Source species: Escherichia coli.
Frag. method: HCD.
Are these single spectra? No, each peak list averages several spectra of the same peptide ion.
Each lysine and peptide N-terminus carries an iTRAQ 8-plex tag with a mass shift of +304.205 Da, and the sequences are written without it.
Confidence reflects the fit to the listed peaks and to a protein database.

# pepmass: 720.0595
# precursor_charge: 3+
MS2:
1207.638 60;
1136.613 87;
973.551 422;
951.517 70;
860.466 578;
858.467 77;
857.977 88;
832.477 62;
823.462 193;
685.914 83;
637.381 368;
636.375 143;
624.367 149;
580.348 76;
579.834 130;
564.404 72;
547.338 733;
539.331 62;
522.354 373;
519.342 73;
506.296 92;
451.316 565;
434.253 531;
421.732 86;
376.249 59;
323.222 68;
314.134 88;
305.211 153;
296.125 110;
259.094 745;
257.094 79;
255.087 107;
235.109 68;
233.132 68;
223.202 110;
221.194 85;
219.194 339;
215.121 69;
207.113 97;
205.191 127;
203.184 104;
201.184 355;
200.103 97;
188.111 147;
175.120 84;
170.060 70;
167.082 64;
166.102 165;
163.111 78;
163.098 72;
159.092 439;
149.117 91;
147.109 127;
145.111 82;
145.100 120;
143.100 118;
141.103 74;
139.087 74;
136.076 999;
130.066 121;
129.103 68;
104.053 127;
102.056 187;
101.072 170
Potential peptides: {"EIPSEIYAQWDAK": 0.99}
Mods: only the fixed ones | Calculated monoisotopic mass: 2157.1567 Da | Cleavages seen: 10 of 12 | Protein's organism: Escherichia coli | Order not fixed by the main ion series: P3-E5
Peak assignments: 101.072: imm(Q); 102.056: imm(E); 136.076: imm(Y); 159.092: imm(W); 200.103: internal-AQ; 207.113: internal-YA-CO; 235.109: internal-YA; 296.125: internal-PSE-H2O; 305.211: cleaved tag; 314.134: internal-PSE; 434.253: b1; 451.316: y1; 519.342: a2; 522.354: y2; 547.338: b2; 637.381: y3; 823.462: y4; 832.477: a5; 860.466: b5; 951.517: y5; 973.551: b6; 1136.613: b7; 1207.638: b8